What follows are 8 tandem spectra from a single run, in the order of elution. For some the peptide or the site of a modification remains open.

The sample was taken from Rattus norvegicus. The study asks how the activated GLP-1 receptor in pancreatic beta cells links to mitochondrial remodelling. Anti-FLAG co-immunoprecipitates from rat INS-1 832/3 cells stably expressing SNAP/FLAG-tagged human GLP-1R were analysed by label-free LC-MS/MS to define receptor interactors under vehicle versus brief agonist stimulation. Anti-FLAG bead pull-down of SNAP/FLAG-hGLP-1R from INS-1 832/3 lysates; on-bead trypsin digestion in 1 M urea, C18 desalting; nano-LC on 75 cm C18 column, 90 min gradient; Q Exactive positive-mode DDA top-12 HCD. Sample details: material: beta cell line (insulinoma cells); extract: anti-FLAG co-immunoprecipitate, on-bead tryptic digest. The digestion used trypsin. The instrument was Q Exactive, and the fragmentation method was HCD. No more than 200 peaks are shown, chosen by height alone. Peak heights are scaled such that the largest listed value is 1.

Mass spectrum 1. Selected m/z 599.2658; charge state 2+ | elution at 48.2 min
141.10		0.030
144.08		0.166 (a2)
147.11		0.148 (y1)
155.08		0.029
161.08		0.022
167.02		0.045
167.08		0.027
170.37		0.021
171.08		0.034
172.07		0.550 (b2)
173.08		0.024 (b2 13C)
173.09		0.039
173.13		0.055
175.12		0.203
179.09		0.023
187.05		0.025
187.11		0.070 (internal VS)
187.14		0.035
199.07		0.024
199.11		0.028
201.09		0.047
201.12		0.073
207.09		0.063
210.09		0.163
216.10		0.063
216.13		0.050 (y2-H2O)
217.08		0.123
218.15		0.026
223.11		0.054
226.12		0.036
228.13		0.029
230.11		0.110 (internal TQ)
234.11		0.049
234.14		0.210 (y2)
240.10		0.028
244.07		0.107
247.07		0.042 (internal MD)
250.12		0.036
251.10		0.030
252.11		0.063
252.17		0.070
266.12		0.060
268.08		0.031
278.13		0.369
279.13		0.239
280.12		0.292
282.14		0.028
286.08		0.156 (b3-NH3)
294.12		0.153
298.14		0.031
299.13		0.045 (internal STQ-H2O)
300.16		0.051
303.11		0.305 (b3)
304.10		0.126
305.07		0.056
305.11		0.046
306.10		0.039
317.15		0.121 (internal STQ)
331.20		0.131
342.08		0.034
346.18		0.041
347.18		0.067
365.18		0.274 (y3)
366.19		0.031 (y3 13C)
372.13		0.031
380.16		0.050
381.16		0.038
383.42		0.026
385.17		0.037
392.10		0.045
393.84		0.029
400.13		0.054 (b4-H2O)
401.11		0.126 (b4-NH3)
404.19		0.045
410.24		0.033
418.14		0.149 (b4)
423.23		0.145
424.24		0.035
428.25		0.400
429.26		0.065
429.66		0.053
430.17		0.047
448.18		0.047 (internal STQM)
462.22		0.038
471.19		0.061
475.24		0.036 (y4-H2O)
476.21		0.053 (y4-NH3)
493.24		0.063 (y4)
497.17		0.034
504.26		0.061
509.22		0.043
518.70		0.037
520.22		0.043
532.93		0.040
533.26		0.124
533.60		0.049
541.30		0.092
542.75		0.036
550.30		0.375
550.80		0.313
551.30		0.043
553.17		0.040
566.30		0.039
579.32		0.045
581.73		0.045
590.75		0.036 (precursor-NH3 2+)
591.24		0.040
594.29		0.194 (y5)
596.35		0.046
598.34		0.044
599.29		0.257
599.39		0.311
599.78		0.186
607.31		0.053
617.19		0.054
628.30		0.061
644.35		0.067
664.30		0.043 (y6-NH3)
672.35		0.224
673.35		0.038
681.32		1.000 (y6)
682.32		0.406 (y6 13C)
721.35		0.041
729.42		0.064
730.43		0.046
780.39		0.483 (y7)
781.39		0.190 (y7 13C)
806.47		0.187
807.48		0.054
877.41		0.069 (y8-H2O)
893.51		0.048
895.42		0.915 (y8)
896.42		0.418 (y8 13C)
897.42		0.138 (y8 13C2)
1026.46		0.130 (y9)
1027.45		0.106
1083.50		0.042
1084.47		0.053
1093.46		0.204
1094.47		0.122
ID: NGMDVSTQMSK (99%)
Error: +0.4 ppm
Intensity explained: 45%

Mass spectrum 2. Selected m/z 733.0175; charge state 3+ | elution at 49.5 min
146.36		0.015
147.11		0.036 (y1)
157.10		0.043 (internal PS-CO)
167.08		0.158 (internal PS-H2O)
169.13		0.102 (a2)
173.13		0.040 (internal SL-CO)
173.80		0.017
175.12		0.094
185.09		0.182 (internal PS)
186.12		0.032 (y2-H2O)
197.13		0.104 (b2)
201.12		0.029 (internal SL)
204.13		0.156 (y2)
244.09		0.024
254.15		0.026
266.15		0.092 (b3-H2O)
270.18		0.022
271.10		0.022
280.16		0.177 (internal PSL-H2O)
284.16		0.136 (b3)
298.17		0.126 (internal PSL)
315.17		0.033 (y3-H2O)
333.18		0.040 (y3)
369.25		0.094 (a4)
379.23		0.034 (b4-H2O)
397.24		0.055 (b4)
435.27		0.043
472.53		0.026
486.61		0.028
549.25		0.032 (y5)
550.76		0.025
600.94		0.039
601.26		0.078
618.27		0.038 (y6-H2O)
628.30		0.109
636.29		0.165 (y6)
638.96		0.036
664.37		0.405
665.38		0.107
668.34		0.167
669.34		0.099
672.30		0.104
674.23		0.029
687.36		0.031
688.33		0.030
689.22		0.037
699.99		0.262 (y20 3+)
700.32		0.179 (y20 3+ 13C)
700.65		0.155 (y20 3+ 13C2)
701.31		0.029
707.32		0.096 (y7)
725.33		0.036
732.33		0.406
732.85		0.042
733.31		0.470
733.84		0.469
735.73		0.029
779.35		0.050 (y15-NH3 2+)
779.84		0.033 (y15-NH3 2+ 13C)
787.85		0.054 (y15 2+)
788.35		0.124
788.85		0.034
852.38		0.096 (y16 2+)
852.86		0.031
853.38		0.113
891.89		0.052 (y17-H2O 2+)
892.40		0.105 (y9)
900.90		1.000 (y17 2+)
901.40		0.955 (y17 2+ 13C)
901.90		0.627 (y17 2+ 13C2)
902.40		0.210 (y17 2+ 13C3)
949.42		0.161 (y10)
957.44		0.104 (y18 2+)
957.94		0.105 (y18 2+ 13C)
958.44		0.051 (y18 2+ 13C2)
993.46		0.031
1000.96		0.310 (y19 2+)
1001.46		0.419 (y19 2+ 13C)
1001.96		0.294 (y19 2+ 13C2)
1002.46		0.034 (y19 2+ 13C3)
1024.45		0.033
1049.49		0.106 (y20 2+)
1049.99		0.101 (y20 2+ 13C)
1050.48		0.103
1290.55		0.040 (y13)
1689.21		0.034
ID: VPSLPEQRPEDGNAASSEEGK (99%)
Error: +0.5 ppm
Intensity explained: 68%

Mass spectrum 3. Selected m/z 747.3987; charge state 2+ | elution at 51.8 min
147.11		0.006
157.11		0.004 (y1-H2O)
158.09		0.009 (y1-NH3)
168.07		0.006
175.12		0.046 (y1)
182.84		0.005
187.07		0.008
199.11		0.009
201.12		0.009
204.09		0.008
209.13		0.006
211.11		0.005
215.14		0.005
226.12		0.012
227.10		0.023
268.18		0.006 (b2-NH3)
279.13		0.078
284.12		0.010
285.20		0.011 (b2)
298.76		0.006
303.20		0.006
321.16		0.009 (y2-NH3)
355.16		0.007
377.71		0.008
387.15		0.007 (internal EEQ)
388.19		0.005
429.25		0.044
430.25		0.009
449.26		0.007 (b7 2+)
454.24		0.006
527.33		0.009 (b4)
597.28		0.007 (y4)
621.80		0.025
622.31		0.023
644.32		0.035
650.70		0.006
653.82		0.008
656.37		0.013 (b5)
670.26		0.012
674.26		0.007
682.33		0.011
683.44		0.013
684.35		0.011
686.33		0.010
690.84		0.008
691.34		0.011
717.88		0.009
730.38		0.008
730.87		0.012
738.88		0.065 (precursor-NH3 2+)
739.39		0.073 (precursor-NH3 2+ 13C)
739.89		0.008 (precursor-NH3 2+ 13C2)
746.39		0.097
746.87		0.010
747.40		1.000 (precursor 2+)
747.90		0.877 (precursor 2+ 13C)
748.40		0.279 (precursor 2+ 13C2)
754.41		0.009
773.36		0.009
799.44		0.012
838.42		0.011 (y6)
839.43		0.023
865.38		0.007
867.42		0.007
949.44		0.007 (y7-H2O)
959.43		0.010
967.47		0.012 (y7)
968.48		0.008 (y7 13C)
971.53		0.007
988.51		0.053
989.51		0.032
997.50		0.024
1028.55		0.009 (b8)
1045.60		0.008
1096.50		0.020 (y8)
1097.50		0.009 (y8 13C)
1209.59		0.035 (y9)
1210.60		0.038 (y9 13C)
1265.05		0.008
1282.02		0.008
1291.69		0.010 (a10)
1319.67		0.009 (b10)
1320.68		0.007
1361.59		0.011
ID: KRLEEQLMQYR (99%)
Error: +0.5 ppm
Intensity explained: 76%

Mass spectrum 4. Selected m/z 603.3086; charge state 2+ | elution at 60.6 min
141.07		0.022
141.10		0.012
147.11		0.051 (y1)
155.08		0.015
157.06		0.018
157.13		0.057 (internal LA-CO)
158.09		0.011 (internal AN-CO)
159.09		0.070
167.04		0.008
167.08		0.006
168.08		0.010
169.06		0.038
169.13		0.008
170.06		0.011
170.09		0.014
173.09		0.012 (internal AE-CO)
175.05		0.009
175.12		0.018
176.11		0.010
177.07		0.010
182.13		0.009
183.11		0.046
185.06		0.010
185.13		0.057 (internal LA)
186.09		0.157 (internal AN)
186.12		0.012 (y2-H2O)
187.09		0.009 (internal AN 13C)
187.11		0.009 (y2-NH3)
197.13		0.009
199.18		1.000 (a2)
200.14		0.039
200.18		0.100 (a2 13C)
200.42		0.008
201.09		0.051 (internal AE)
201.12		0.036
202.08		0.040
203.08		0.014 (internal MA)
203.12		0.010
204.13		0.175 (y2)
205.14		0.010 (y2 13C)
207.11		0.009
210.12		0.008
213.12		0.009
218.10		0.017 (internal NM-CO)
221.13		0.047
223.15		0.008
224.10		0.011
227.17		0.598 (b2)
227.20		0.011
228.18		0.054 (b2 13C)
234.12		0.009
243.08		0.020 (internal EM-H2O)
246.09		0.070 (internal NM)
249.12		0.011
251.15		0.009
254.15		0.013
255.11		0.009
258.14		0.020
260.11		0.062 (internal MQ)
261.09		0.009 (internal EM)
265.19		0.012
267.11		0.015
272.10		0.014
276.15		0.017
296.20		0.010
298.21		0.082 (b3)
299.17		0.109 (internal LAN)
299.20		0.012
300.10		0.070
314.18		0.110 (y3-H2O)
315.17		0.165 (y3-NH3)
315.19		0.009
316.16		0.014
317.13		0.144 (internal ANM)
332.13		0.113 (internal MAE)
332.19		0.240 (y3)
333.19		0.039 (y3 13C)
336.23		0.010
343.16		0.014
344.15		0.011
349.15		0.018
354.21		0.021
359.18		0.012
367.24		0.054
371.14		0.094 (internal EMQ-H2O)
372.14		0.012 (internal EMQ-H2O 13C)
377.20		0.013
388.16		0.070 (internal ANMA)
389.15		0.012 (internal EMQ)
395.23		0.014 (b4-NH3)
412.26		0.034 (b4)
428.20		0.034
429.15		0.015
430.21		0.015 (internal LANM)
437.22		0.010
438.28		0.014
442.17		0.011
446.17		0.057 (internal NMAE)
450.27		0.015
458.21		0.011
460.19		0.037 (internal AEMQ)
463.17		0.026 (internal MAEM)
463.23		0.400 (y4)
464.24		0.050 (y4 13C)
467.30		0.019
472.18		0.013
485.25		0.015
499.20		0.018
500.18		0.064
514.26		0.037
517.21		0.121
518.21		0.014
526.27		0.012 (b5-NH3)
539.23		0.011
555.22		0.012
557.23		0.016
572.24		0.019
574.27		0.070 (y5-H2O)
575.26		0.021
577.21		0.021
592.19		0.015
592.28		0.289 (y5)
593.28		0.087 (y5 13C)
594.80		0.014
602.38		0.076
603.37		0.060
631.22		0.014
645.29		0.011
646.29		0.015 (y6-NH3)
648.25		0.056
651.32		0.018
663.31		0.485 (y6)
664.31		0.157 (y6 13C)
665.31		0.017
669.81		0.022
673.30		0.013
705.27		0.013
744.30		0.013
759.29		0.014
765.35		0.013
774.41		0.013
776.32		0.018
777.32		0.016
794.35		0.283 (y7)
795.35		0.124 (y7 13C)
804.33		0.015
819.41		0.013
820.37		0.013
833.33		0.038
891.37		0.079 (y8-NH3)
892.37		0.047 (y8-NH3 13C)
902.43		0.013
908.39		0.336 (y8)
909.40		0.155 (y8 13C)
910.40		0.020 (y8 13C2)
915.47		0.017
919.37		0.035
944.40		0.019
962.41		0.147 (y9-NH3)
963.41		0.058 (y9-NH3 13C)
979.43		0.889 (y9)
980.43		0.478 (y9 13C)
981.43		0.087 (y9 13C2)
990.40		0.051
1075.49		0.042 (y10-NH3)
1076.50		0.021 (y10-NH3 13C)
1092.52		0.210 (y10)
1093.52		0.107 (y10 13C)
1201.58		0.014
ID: ILANMAEMQGK (90%)
Error: +6.8 ppm
Intensity explained: 80%

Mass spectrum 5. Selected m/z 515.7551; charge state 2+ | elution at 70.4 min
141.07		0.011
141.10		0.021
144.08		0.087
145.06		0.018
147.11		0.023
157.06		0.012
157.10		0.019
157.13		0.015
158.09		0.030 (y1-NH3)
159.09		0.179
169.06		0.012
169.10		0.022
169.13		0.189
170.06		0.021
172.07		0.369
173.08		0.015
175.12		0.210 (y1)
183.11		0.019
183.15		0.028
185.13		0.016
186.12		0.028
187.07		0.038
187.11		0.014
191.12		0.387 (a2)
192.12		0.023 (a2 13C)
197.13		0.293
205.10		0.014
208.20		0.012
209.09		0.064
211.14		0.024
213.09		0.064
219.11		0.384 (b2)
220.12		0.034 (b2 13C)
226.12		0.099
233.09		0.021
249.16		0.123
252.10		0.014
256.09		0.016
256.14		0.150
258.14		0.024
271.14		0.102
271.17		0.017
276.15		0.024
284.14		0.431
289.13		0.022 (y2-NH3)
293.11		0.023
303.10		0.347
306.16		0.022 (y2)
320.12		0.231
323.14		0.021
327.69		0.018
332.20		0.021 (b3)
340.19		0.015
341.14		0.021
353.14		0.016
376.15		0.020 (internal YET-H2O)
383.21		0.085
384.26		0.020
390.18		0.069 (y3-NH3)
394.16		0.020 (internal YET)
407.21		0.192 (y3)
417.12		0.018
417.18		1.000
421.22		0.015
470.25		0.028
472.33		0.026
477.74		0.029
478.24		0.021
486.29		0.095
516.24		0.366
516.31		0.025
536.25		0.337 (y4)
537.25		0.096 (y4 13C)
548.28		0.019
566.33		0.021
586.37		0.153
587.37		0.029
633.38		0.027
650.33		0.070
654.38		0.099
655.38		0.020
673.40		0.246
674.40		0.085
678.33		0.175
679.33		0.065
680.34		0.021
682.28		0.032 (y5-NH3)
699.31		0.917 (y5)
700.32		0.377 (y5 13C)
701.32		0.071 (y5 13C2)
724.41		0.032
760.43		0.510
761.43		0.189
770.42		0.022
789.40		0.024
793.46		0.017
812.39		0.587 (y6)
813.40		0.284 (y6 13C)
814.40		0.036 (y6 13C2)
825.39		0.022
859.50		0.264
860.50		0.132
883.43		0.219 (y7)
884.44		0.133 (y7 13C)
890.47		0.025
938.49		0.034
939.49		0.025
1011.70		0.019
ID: FAIYETMR (99%)
Error: +0.3 ppm
Intensity explained: 38%

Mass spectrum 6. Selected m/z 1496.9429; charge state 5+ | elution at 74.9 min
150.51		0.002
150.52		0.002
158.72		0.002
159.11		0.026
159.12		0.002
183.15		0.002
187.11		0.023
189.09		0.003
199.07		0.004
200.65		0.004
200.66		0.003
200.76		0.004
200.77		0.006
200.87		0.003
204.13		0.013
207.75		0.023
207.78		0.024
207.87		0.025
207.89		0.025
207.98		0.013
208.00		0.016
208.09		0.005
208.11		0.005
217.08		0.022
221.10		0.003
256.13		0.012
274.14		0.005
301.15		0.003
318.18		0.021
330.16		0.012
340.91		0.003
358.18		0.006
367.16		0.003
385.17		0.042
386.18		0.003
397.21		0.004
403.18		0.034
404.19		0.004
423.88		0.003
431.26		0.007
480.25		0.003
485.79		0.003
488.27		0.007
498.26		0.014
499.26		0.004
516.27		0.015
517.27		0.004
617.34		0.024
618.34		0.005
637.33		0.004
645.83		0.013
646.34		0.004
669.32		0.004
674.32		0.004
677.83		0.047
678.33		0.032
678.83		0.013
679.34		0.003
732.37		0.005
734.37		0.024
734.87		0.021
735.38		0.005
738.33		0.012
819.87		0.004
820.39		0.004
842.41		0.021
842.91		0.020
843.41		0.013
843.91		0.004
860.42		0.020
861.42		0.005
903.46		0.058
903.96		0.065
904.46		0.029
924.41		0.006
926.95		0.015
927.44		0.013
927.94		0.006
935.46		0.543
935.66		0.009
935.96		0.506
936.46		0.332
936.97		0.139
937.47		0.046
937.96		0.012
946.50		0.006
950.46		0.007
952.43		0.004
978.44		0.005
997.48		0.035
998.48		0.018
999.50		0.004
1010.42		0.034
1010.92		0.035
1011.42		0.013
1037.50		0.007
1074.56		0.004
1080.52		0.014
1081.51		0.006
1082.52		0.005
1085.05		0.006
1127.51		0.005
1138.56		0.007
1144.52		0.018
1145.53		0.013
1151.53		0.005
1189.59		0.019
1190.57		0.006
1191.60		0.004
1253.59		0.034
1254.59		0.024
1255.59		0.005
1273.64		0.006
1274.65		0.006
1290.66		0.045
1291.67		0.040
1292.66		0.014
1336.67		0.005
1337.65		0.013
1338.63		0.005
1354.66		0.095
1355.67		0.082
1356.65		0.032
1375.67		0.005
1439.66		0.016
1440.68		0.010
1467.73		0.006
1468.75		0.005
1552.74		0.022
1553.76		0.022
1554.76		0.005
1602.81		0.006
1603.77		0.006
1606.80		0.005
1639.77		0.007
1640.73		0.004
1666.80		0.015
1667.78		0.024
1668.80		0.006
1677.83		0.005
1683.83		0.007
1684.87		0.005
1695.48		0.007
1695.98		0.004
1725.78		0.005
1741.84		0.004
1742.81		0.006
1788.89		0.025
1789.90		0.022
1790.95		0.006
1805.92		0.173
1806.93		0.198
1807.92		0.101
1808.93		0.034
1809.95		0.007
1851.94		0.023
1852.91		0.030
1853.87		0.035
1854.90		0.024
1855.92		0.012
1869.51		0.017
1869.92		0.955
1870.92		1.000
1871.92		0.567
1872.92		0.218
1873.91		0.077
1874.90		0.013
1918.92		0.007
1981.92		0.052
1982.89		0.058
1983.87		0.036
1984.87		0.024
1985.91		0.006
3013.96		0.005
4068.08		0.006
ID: no reliable match

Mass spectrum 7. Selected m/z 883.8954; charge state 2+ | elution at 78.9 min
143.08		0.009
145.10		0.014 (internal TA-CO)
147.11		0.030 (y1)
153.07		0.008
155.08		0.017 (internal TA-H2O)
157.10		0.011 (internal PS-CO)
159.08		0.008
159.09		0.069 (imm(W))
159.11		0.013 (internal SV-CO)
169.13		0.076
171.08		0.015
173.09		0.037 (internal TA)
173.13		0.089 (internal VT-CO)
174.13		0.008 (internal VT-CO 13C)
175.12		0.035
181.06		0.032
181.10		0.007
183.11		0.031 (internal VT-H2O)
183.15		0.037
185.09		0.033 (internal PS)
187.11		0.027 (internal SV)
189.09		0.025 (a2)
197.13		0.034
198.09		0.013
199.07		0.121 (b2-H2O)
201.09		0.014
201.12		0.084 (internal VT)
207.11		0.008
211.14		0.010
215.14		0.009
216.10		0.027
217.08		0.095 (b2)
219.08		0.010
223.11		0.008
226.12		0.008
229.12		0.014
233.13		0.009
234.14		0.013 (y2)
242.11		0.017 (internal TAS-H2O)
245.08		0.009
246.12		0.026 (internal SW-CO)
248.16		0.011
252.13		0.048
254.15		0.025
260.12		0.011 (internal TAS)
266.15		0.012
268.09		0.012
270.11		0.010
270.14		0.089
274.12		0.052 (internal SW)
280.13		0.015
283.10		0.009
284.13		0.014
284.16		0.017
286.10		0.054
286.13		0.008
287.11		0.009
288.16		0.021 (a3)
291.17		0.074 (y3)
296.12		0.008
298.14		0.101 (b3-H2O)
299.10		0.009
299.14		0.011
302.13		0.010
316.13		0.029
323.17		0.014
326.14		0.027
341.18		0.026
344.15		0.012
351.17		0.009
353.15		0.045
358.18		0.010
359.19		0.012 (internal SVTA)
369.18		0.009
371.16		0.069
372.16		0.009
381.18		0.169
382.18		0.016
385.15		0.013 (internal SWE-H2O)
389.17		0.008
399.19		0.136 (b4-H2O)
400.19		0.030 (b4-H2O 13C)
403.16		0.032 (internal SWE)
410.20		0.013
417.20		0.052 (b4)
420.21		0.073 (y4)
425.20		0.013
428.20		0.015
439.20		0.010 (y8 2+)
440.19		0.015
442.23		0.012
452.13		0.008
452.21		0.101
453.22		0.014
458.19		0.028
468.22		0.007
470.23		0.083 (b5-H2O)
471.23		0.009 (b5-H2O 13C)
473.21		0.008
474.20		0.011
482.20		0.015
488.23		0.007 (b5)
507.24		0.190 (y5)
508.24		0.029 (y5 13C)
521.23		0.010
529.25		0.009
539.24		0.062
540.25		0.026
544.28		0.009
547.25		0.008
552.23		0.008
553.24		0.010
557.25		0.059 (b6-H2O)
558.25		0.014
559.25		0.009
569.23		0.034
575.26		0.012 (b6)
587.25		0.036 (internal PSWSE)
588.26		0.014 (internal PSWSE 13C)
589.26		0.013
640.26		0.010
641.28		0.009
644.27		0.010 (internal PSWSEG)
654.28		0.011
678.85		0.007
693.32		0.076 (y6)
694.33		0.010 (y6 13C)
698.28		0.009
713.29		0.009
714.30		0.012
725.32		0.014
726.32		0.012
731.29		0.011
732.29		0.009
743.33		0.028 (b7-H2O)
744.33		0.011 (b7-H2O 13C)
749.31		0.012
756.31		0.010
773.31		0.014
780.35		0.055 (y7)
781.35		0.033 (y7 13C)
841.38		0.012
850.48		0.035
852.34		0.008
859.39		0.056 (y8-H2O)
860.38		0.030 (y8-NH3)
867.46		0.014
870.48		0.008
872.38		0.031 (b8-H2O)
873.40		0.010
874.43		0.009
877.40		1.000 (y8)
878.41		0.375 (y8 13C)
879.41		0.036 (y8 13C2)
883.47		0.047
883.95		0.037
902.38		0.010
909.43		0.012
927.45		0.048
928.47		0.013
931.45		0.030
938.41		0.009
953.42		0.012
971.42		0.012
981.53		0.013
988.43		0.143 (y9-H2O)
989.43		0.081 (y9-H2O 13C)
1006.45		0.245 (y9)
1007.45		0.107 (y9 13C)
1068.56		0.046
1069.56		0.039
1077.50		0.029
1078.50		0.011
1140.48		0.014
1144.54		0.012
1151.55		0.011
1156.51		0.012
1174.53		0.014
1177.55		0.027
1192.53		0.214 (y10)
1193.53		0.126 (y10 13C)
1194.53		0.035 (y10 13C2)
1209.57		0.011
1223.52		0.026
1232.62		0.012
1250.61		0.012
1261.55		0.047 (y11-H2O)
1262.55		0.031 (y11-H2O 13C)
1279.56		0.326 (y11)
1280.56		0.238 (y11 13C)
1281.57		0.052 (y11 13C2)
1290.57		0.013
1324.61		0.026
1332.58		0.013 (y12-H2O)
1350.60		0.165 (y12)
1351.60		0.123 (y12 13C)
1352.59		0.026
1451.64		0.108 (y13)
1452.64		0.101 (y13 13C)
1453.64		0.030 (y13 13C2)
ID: ESVTASWEPSWSEGSK (99%)
Error: -1.8 ppm
Intensity explained: 69%

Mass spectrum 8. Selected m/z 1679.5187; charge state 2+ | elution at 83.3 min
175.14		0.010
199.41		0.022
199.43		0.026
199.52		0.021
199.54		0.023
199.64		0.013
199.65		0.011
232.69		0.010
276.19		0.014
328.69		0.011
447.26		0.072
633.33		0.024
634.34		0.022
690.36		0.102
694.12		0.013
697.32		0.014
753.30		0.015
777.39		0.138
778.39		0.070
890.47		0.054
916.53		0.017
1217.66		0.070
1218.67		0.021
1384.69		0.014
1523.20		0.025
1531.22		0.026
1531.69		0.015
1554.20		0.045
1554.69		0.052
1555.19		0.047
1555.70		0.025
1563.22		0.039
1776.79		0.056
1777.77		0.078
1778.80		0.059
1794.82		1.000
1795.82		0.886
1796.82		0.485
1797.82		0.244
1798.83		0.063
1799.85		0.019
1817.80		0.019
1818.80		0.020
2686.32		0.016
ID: no confident match